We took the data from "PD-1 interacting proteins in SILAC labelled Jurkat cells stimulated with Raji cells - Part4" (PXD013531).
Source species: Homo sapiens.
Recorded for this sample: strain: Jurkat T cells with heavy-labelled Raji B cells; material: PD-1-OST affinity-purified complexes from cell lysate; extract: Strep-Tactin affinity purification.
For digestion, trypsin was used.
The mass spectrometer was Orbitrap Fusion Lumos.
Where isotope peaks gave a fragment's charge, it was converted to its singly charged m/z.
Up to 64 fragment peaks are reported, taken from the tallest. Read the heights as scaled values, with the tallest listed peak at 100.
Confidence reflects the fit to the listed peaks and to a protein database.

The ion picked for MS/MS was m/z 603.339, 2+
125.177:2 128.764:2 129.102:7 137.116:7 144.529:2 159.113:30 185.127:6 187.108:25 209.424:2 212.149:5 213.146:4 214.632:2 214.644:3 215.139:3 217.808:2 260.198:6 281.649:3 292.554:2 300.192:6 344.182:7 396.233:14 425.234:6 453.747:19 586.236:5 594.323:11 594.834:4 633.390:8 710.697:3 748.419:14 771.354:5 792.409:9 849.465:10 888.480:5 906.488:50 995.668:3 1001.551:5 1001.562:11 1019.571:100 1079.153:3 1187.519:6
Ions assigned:
  1019.571 y10
  906.488 y9
  159.113 a2
  187.108 b2
  453.747 y9++
  396.233 y4
  748.419 y7
  1001.562 y10-H2O
  849.465 y8
  633.390 y6
  137.116 y1-H2O
  425.234 y8++
  300.192 b3
  888.480 y9-H2O
Ranking: {"SVLGTDTK[Label:13C(6)15N(2)]PGSK[Label:13C(6)15N(2)]": "almost certain, 99%"}
Molecular formula: C38[13C]12H88N10[15N]4O19
Monoisotopic mass: 1204.6634 Da
Intensity explained: 73%
Backbone bonds with an ion: 6 of 11
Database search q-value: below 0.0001
Protein match: Lysine-specific demethylase 3B (KDM3B, Q7LBC6)
Taxon: Homo sapiens
Neutral mass: 1204.663 Da